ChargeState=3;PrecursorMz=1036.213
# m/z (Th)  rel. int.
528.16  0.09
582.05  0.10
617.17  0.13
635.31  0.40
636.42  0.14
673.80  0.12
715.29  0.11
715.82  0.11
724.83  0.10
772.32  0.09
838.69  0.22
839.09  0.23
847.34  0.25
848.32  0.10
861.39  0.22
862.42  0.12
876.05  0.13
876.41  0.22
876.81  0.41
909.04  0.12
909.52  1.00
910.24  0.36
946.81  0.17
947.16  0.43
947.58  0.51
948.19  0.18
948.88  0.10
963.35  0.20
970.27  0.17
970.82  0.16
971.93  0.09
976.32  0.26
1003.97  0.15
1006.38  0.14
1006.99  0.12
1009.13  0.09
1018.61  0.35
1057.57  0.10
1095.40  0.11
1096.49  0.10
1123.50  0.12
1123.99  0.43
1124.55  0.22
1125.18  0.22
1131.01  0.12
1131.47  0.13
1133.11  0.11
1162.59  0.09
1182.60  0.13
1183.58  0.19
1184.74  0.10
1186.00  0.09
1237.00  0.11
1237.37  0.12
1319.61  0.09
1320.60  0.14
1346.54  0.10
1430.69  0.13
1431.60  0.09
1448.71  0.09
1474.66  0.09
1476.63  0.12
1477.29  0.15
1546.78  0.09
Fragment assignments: 617.17 b3-18 or b9^2+; 635.31 b3; 636.42 b3 M+1; 847.34 b5; 848.32 b5 M+1; 861.39 y8; 862.42 y8 M+1; 876.41 a6 or b22^3+; 909.52 b23^3+; 947.16 b24^3+; 1006.38 b16^2+; 1095.40 y10; 1123.99 b18^2+; 1131.01 y21^2+; 1162.59 b8; 1182.60 y11; 1237.00 y23^2+; 1319.61 y12; 1346.54 b10; 1546.78 y14
Shortlist:
* [+304.2071]-GC[+57.0215]IPDGEEAITIVQHSPHPGLIVISY	good, 90%
PTMs: a TMTpro tag on the N-terminus and carbamidomethylation on C2
Formula: C133[13C]7H221N33[15N]2O42S
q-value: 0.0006
Neutral mass: 3105.617 Da

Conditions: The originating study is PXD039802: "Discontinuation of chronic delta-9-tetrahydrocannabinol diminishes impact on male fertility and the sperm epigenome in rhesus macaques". Sample: Macaca mulatta. Digestion: trypsin. The measurements were made on Orbitrap Fusion. Fragment m/z values are accurate only to about 0.5.